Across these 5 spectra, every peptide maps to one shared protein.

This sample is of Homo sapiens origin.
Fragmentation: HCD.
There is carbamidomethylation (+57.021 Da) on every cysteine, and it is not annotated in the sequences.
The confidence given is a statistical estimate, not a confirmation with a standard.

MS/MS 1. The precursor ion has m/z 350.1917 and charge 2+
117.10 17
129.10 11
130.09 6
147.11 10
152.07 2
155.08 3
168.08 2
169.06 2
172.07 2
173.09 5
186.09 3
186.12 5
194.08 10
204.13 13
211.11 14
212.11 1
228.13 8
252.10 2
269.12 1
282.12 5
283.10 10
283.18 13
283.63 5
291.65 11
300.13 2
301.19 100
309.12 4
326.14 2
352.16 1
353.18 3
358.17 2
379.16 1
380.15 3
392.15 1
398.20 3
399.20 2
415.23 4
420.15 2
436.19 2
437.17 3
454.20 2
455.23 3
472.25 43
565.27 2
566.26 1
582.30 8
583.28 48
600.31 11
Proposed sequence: VQGNPGK, 99%
Peak labels:
  301.19 y3
  583.28 y6-NH3
  472.25 y5
  211.11 b2-NH3
  204.13 y2
  283.18 y3-H2O
  129.10 y1-H2O
  600.31 y6
  147.11 y1
  228.13 b2
  130.09 y1-NH3
  186.12 y2-H2O
  415.23 y4
  455.23 y5-NH3
  155.08 internal PG
  398.20 y4-NH3
  186.09 internal QG
  300.13 internal QGN
  399.20 b4
  326.14 internal GNPG
  172.07 internal GN
  269.12 internal GNP
  212.11 b2-NH3 M+1

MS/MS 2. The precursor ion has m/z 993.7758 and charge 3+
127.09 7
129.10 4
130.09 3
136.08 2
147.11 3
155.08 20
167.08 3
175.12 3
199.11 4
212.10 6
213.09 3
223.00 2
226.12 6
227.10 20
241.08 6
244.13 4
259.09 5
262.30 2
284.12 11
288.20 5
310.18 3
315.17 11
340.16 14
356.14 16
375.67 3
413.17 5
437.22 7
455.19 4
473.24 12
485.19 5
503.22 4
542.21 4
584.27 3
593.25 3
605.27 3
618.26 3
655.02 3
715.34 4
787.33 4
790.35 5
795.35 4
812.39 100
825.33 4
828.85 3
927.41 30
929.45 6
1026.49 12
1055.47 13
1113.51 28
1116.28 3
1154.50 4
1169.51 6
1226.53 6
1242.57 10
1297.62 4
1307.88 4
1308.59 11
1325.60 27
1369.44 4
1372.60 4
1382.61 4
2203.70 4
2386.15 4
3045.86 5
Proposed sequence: ATAAATNHTTDNGVGPEEESVDPNQYYK, 99%
Peak labels:
  812.39 y6
  927.41 y7
  1113.51 y9
  1325.60 b14
  227.10 internal PE
  155.08 b2-H2O
  356.14 internal PEE
  340.16 internal HTT
  1055.47 b11
  473.24 y3
  1026.49 y8
  284.12 internal GPE
  315.17 b4
  1308.59 b14-NH3
  1242.57 y10
  1169.51 b12
  241.08 internal EE-H2O
  1226.53 b13
  226.12 b3-H2O
  212.10 internal PN
  485.19 internal PEEE
  413.17 internal GPEE
  790.35 y13-H2O++
  259.09 internal EE
  503.22 internal PNQY
  455.19 internal QYY
  199.11 internal PE-CO
  1382.61 b15
  129.10 y1-H2O
  715.34 y5
  244.13 b3
  795.35 y6-NH3
  147.11 y1
  130.09 y1-NH3
  310.18 y2
  584.27 b7-NH3
  213.09 internal DP
  605.27 b13-NH3++
  136.08 imm Y

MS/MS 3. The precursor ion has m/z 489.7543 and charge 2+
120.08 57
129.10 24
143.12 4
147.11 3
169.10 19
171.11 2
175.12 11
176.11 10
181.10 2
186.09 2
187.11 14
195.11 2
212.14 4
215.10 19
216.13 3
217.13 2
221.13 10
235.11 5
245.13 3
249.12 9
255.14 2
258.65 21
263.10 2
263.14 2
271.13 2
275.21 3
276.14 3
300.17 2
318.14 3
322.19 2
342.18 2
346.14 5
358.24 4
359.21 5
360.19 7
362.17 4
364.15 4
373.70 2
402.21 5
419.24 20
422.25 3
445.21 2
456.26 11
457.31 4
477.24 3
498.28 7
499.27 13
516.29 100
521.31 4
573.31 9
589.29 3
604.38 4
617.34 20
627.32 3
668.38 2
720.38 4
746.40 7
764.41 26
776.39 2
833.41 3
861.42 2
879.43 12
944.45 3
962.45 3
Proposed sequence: VDFTPPFR, 99%
Peak labels:
  516.29 y4
  120.08 imm F
  764.41 y6
  258.65 y4++
  419.24 y3
  617.34 y5
  215.10 b2
  187.11 a2
  499.27 y4-NH3
  879.43 y7
  175.12 y1
  221.13 internal FT-CO
  249.12 internal FT
  498.28 y4-H2O
  746.40 y6-H2O
  402.21 y3-NH3
  346.14 internal DFT-H2O
  235.11 internal DF-CO
  362.17 b3
  364.15 internal DFT
  245.13 internal PF
  861.42 y7-H2O
  217.13 internal PF-CO
  322.19 y2
  263.10 internal DF
  342.18 internal PPF
  195.11 internal PP
  445.21 b4-H2O
  300.17 y5-H2O++
  373.70 y6-H2O++

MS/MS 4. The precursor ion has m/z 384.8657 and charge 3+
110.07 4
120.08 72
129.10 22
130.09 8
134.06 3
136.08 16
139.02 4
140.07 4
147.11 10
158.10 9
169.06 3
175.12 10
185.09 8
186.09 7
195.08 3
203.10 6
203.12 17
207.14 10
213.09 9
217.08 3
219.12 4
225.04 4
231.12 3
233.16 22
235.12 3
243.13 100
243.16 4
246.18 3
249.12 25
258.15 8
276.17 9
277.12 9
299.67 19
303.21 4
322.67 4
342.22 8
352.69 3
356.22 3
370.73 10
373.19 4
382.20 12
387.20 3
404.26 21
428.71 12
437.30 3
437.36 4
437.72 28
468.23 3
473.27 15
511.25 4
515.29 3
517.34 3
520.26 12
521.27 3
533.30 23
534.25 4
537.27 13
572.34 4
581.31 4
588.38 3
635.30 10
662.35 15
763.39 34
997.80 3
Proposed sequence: LFETEETRK, 99%
Peak labels:
  120.08 imm F
  763.39 y6
  437.72 y7-H2O++
  533.30 y4
  233.16 a2
  129.10 y1-H2O
  404.26 y3
  662.35 y5
  382.20 y6++
  520.26 y8++
  147.11 y1
  130.09 y1-NH3
  258.15 y4-H2O++
  322.67 y5-H2O++
  511.25 y8-H2O++
  373.19 y6-H2O++
  303.21 y2
  387.20 internal ETR
  515.29 y4-H2O

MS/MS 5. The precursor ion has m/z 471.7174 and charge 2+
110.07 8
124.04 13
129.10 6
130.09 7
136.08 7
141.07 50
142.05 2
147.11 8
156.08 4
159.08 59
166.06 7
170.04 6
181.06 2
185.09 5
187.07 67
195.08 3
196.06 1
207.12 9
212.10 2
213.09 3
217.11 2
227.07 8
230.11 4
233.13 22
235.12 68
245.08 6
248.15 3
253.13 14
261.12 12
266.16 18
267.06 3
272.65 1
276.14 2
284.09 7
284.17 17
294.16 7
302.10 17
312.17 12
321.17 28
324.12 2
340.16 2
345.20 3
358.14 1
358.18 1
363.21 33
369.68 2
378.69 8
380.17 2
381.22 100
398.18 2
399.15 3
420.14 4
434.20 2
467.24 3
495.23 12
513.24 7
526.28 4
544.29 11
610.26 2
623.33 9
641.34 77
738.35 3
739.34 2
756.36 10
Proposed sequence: GEDPYPHK, 99%
Peak labels:
  381.22 y3
  641.34 y5
  235.12 internal PH
  187.07 b2
  159.08 a2
  363.21 y3-H2O
  321.17 y5++
  233.13 internal PY-CO
  266.16 y2-H2O
  284.17 y2
  302.10 b3
  495.23 internal PYPH
  261.12 internal PY
  544.29 y4
  756.36 y6
  207.12 internal PH-CO
  227.07 internal ED-H2O
  378.69 y6++
  110.07 imm H
  147.11 y1
  136.08 imm Y
  284.09 b3-H2O
  130.09 y1-NH3
  129.10 y1-H2O
  245.08 internal ED
  185.09 internal DP-CO
  526.28 y4-H2O
  399.15 b4
  213.09 internal DP
  738.35 y6-H2O
  739.34 y6-NH3
  398.18 internal YPH
  369.68 y6-H2O++
  434.20 y7-H2O++
  358.18 internal PYP
  272.65 y4++

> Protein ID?
Lysine--tRNA ligase (KARS1, Q15046).

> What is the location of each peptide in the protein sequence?
ATAAATNHTTDNGVGPEEESVDPNQYYK (51-78), GEDPYPHK (91-98), VQGNPGK (184-190), VDFTPPFR (385-392), LFETEETRK (413-421).

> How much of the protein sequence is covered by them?
They cover 10% of the protein, 60 of its 597 residues.